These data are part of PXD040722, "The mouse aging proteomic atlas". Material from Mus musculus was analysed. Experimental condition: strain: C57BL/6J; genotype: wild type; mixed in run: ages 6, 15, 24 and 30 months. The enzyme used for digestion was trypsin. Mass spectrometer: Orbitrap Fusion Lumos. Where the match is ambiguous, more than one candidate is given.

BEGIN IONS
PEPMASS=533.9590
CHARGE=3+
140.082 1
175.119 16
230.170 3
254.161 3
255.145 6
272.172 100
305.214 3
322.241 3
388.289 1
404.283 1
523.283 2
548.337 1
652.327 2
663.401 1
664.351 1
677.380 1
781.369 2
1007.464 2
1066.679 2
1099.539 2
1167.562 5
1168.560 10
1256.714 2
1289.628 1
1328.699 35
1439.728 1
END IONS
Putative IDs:
* (+304.21)-W(+31.99)EEK(+304.21)DPR, probability 0.90
Error: +0.1 ppm; Cleavages seen: 5 of 6; Observed mass: 1598.855 Da
Peak labels: {"272.172": "y2", "1328.699": "b5", "175.119": "y1", "255.145": "y2-17", "254.161": "y2-18", "305.214": "intact tag", "781.369": "b3", "652.327": "b2", "523.283": "b1", "677.380": "int. EK(+304.21)D", "548.337": "int. K(+304.21)D"}